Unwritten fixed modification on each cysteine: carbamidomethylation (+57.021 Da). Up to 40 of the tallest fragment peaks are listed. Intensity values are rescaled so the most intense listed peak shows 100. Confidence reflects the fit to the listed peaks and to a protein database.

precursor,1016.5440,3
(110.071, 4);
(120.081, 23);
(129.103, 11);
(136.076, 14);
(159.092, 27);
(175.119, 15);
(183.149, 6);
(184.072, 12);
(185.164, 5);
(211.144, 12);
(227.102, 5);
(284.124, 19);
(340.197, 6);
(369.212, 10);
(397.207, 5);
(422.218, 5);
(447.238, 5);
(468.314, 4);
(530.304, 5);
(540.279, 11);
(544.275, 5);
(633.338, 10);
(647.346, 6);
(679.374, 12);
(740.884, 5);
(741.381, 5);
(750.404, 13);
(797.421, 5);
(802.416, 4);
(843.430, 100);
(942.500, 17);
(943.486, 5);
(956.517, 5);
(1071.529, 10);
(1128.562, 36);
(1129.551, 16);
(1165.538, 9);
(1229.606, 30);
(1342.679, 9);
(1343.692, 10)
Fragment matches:
175.119	y1 +R
530.304	y4 +QQV
843.430	y7 +PSE
422.218	y7²⁺
942.500	y8 +V
1071.529	y9 +E
1128.562	y10 +G
1229.606	y11 +T
1342.679	y12 +L
540.279	b6
750.404	b8 +PL
647.346	b13²⁺
183.149	int(PL-CO)
211.144	int(PL)
227.102	int(EP)
284.124	int(PEG)
340.197	int(PGGK)
397.207	int(LPEG)
447.238	int(LFW)
544.275	int(PEGLF)
120.081	F immonium
159.092	W immonium
1343.692	y12 isotope
Proposed peptide: APGGKEPLPEGLFWLLLTGEVPSEQQVR 0.90
Mods: none; Precursor mass error: -0.9 ppm; Explained intensity: 74%; Backbone bonds with an ion: 11 of 27; Residues whose order the peaks leave open: A1-E6, P7-L8, P9-F13, W14-L16, P22-E24, Q25-V27

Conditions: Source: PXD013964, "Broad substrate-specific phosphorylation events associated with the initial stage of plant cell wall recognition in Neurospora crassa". The sample originates from Neurospora crassa. Recorded for this sample: strain: FGSC 2489; genotype: wild type; medium: Vogel's salts, pre-grown on 2% sucrose; treatment: glucomannodextrins; dose: 2 mM; time: 2 minute. Protease for the digest: trypsin. Recorded on Q Exactive.